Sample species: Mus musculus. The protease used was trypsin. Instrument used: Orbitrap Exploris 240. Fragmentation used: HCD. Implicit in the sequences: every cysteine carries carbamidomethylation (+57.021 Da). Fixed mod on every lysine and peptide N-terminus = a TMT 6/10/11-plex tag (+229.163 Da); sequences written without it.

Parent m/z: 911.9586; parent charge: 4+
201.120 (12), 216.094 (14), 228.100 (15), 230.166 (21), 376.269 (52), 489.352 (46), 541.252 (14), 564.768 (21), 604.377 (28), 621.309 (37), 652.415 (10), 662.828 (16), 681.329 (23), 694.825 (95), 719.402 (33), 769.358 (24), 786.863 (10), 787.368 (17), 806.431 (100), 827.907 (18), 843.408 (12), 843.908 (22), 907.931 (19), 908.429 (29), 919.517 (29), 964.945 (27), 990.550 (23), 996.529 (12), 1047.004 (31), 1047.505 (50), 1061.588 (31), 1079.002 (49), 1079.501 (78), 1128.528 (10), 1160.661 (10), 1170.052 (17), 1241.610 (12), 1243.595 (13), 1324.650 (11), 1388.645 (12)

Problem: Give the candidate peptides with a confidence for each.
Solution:
1. RSYSSSSGSLM[+15.9949]PSLENLDLSQVAAISN[+0.9840]DLK (prob. 0.99)

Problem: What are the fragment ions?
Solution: 806.431 -> y5, 694.825 -> b11²⁺, 1079.501 -> b18²⁺+i, 376.269 -> y1, 1079.002 -> b18²⁺, 489.352 -> y2, 621.309 -> b10²⁺, 719.402 -> y4, 1061.588 -> y8, 919.517 -> y6, 908.429 -> b15²⁺+i, 604.377 -> y3, 964.945 -> b16²⁺, 990.550 -> y7, 843.908 -> b14²⁺+i, 564.768 -> b9²⁺, 230.166 -> whole tag, 907.931 -> b15²⁺, 787.368 -> b13²⁺+i, 1170.052 -> b20-H2O²⁺, 541.252 -> int PSLEN, 216.094 -> int SQ, 843.408 -> b14²⁺, 1241.610 -> b10, 201.120 -> int SL, 1388.645 -> b11, 1324.650 -> b11-CH4SO, 1160.661 -> y9, 1128.528 -> b9, 786.863 -> b13²⁺

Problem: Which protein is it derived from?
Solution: Neurofilament light polypeptide (Nefl, P08551), residues 55 to 84.

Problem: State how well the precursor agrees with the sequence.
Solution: The computed m/z is 911.9737; the error is therefore -16.6 ppm.

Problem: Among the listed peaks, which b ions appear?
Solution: b9, b10, b11, b13, b14, b15, b16 and b18.

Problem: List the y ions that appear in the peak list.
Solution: y1, y2, y3, y4, y5, y6, y7, y8 and y9.